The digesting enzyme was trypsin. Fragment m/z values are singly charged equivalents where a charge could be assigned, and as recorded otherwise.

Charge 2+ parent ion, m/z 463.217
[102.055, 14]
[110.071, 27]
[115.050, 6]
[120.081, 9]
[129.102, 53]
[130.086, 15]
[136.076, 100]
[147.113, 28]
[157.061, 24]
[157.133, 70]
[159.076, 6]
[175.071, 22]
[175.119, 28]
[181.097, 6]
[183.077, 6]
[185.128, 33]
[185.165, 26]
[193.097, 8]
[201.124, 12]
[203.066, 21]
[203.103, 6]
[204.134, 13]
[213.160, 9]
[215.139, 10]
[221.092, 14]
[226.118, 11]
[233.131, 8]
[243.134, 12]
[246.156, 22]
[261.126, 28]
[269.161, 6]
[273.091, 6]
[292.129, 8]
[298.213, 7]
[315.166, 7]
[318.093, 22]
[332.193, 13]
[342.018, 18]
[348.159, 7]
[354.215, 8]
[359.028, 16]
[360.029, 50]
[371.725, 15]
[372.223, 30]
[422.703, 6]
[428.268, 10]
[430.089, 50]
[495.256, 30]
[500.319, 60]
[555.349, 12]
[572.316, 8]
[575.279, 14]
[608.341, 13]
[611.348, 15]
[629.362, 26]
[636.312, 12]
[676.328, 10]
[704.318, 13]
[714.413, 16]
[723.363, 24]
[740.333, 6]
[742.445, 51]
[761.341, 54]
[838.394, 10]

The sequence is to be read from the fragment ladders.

The neutral mass of the precursor (m/z 463.217, 2+) is 924.419 Da.

The y series is read from the C-terminus and starts from water plus a proton (19.018):
y1 147.113: +128.095 = K
y2 204.134: +57.021 = G
y3 332.193: +128.059 = Q
y4 495.256: +163.063 = Y
y5 608.341: +113.085 = L/I
y6 723.363: +115.022 = D
y7 838.394: +115.031 = D
Interval from the last y ion to the full peptide (MH+): 87.03 = S

b series, reading in from the N-terminus, initial value a proton (1.007):
b2 203.066: +202.059 = possibly A + M, or D + S (order not shown)
b3 318.093: +115.027 = D

The matching peptide is SDDIYQGK; 924.419 Da is its calculated mass. Note that the steps do not separate L from I.

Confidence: near certain
Marked peaks:
m/z 147.113: y1
m/z 204.134: y2
m/z 332.193: y3
m/z 495.256: y4
m/z 608.341: y5
m/z 723.363: y6
m/z 838.394: y7
m/z 203.066: b2
m/z 318.093: b3
m/z 129.102: y1-H2O
m/z 130.086: y1-NH3
m/z 315.166: y3-NH3
m/z 175.071: a2
m/z 136.076: immonium Y